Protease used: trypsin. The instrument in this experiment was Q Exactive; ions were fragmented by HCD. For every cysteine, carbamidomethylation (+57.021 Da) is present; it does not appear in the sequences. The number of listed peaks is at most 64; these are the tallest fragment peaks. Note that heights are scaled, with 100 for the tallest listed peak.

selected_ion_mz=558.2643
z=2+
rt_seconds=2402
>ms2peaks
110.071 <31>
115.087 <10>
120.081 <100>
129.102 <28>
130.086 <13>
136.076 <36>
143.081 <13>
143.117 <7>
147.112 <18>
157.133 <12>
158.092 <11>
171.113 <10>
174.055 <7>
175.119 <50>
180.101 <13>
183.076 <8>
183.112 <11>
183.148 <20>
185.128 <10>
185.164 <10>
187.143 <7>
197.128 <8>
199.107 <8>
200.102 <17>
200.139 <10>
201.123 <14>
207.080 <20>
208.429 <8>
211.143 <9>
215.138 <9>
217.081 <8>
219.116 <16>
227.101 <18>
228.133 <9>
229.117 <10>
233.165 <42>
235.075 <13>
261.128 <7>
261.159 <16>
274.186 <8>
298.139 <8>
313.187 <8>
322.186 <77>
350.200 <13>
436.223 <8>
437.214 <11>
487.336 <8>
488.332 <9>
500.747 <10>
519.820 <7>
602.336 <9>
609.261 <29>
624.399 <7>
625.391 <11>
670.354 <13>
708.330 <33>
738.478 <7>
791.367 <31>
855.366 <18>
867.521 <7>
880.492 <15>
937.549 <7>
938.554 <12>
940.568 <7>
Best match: FLM(+15.99)VGDDFR
Posterior probability: 0.99
Alternatives: nothing close
PTMs: oxidation on M3 | Precursor mass error: +2.1 ppm | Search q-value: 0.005
Matched peaks:
immonium F	120.081
y1-NH3+	158.092
y1+	175.119
a2+	233.165
b2+	261.159
y2+	322.186
y3+	437.214
y5+	609.261
y6+	708.330
y7-CH4SO+	791.367
y7+	855.366